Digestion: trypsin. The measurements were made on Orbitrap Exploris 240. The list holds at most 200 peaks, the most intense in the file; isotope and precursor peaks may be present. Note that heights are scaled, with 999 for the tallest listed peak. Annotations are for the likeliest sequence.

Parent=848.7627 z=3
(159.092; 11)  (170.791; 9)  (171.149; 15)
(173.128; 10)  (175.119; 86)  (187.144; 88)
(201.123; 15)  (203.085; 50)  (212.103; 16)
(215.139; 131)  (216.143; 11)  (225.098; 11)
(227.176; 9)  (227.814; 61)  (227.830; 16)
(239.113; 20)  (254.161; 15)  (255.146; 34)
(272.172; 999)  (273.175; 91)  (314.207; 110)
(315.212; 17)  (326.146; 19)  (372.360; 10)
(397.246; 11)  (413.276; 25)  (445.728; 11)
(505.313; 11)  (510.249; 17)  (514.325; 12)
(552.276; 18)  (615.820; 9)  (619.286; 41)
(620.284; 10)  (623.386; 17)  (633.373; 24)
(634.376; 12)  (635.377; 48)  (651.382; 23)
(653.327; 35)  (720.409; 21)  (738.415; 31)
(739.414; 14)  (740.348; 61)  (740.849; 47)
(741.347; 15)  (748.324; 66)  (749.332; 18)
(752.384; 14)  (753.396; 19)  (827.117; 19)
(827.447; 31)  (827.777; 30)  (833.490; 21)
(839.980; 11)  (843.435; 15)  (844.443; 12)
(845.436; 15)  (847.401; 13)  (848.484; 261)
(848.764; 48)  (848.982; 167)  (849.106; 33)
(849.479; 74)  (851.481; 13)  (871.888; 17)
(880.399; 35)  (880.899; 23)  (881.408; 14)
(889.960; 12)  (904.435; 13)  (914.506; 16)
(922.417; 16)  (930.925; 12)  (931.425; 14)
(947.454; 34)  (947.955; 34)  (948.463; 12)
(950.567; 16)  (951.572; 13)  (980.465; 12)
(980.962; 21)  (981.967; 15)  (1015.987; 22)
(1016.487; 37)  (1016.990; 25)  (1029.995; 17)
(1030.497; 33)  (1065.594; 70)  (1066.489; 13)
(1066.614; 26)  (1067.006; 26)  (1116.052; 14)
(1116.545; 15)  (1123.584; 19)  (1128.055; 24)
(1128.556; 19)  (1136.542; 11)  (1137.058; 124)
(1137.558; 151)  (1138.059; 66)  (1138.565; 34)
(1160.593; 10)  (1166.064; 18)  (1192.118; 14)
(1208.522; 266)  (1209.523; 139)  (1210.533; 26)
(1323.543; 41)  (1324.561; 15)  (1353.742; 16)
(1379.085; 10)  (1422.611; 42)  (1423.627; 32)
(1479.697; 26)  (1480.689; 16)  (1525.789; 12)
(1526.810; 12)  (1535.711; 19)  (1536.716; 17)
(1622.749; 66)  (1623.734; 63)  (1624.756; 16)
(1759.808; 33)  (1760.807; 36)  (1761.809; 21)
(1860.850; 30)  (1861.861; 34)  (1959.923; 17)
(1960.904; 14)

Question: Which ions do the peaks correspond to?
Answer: 175.119 y1+ +R; 272.172 y2+ +P; 445.728 y7++; 510.249 y8++ +E; 1479.697 y12+; 740.348 y12++; 947.454 y16++; 1015.987 y17++ +H; 215.139 b2+ +TL; 314.207 b3+ +V; 413.276 b4+ +V; 514.325 b5+ +T; 651.382 b6+ +H; 738.415 b7+ +S; 950.567 b9+ +IV; 1065.594 b10+ +D; 1525.789 b14+; 1137.058 b20++; 254.161 y2-H2O+; 255.146 y2-NH3+; 633.373 b6-H2O+; 720.409 b7-H2O+; 833.490 b8-H2O+; 1128.055 b20-H2O++; 187.144 a2+; 623.386 a6+; 848.764 precursor+++; 173.128 VT-CO internal; 201.123 VT internal; 225.098 HS internal; 239.113 TH internal; 326.146 THS internal; 619.286 PYSRD internal; 216.143 b2+ iso1; 273.175 y2+ iso1; 315.212 b3+ iso1; 620.284 PYSRD internal iso1; 634.376 b6-H2O+ iso1; 739.414 b7+ iso1; 740.849 y12++ iso1; 741.347 y12++ iso2; 849.106 precursor+++ iso1; 947.955 y16++ iso1; 948.463 y16++ iso2; 951.572 b9+ iso1; 1016.487 y17++ iso1; 1016.990 y17++ iso2; 1128.556 b20-H2O++ iso1; 1137.558 b20++ iso1; 1138.059 b20++ iso2; 1138.565 b20++ iso3; 1480.689 y12+ iso1

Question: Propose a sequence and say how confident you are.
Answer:
* TLVVTHSIVDPFTDEPYSRDPR - 99%

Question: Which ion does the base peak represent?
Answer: m/z 272.172: y2+, the last 2 residues (PR), charge 1+.

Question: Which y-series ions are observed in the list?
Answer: y1, y2, y7, y8, y12, y16 and y17.